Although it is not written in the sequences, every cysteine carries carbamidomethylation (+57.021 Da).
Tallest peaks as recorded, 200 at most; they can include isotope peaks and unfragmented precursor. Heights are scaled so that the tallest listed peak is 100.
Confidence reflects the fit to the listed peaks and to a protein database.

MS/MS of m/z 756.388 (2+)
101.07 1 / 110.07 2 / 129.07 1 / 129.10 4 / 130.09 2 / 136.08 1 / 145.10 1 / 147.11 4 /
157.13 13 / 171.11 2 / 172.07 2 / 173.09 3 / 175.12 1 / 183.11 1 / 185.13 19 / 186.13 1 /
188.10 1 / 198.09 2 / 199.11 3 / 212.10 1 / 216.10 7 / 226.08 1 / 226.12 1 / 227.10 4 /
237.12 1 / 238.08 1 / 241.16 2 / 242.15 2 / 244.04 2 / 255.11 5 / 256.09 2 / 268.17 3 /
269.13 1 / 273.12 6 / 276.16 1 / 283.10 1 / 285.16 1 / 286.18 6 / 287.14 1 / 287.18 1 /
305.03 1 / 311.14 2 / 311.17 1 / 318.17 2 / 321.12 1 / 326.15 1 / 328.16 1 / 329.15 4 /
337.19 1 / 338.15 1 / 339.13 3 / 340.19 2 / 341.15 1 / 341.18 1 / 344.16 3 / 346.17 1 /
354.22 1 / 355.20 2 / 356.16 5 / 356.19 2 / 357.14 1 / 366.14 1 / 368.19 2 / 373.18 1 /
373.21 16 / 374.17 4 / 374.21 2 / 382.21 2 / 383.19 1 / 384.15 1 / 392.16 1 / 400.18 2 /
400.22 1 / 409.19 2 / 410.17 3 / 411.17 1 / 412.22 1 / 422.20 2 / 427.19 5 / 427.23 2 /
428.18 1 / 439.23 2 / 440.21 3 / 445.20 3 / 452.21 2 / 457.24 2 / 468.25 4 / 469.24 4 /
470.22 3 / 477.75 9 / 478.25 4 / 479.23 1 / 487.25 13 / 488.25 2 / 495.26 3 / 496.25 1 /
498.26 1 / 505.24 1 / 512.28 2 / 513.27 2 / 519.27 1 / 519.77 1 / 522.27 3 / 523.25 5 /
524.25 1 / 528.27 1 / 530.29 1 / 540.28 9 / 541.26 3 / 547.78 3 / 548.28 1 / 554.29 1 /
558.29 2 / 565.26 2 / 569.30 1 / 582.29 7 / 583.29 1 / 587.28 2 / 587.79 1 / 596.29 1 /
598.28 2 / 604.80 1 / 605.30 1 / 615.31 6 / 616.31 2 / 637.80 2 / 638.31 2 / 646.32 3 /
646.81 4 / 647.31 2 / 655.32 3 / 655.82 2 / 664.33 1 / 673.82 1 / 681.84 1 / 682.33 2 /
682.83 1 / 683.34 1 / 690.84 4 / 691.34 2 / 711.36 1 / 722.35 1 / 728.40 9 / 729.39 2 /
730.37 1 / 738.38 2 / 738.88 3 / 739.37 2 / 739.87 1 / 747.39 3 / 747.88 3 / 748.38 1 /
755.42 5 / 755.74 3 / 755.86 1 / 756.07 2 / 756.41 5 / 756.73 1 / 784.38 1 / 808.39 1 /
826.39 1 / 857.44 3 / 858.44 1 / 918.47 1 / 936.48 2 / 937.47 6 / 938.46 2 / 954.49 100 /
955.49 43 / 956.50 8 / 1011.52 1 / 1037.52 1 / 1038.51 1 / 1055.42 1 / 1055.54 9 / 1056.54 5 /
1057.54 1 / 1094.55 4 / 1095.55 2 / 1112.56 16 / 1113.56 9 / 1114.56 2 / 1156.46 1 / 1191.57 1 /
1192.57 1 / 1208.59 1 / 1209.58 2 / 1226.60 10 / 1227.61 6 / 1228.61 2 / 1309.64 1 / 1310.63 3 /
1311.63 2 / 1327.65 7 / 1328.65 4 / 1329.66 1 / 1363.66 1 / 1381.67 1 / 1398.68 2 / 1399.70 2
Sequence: IATNGTPELQNPEK [99%]
Elemental formula: C64H106N18O24
Theoretical neutral mass: 1510.7627 Da
Explained intensity: 77%
Precursor neutral mass: 1510.761 Da
Order not fixed by the main ion series: none
Marked peaks:
- y_1, 147.11
- y_2, 276.16
- y_3, 373.21
- y_4, 487.25
- y_5, 615.31
- y_6, 728.40
- y_7, 857.44
- y_8, 954.49
- y_8^2, 477.75
- y_9, 1055.54
- y_9^2, 528.27
- y_10, 1112.56
- y_11, 1226.60
- y_12, 1327.65
- y_12^2, 664.33
- y_13, 1398.68
- b_2, 185.13
- b_3, 286.18
- b_4, 400.22
- b_5, 457.24
- b_6, 558.29
- b_8, 784.38
- y_1-H2O, 129.10
- y_1-NH3, 130.09
- y_3-H2O, 355.20
- y_4-H2O, 469.24
- y_4-NH3, 470.22
- y_5-NH3, 598.28
- y_6-NH3, 711.36
- y_8-H2O, 936.48
- y_8-NH3, 937.47
- y_9-H2O, 1037.52
- y_9-NH3, 1038.51
- y_9-H2O^2, 519.27
- y_10-H2O, 1094.55
- y_10-H2O^2, 547.78
- y_11-H2O, 1208.59
- y_11-NH3, 1209.58
- y_11-H2O^2, 604.80
- y_12-H2O, 1309.64
- y_12-NH3, 1310.63
- y_12-H2O^2, 655.32
- y_13-NH3, 1381.67
- y_13-H2O^2, 690.84
- b_3-H2O, 268.17
- b_4-H2O, 382.21
- b_4-NH3, 383.19
- b_5-H2O, 439.23
- b_5-NH3, 440.21
- b_6-H2O, 540.28
- b_6-NH3, 541.26
- a_2, 157.13
- a_6, 530.29
- prec-H2O^2, 747.39
- int AT-CO, 145.10
- int TP-CO, 171.11
- int NG, 172.07
- int AT, 173.09
- int TN-CO, 188.10
- int TN-H2O, 198.09
- int TP, 199.11
- int NP, 212.10
- int TN, 216.10
- int PE, 227.10
- int LQ, 242.15
- int TNG-H2O, 255.11
- int ATN-H2O, 269.13
- int TNG, 273.12
- int ATN, 287.14
- int PEL, 340.19
- int NPE, 341.15
- int ATNG, 344.16
- int LQN, 356.19
- int TNGT, 374.17
- int PELQ, 468.25
- int PELQN, 582.29
- imm(Q), 101.07
- b_2+i, 186.13
- b_3+i, 287.18
- y_3+i, 374.21
- y_8^2+i, 478.25
- y_4+i, 488.25
- y_9-H2O^2+i, 519.77
- y_10-H2O^2+i, 548.28
- int PELQN+i, 583.29
- y_11-H2O^2+i, 605.30
- y_5+i, 616.31
- y_12-H2O^2+i, 655.82
- y_13-H2O^2+i, 691.34
- y_6+i, 729.39
- prec-H2O^2+i, 747.88
- prec-H2O^2+2i, 748.38
- y_7+i, 858.44
- y_8-NH3+i, 938.46
- y_8+i, 955.49
- y_8+2i, 956.50
- y_9+i, 1056.54
- y_9+2i, 1057.54
- y_10-H2O+i, 1095.55
- y_10+i, 1113.56
- y_10+2i, 1114.56
- y_11+i, 1227.61
- y_11+2i, 1228.61
- y_12-NH3+i, 1311.63
- y_12+i, 1328.65
- y_12+2i, 1329.66
- y_13+i, 1399.70

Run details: The material is from Homo sapiens. Conditions of this sample: material: bladder tissue; method: LC-MS/MS, Q Exactive HF. The experiment used HCD for fragmentation.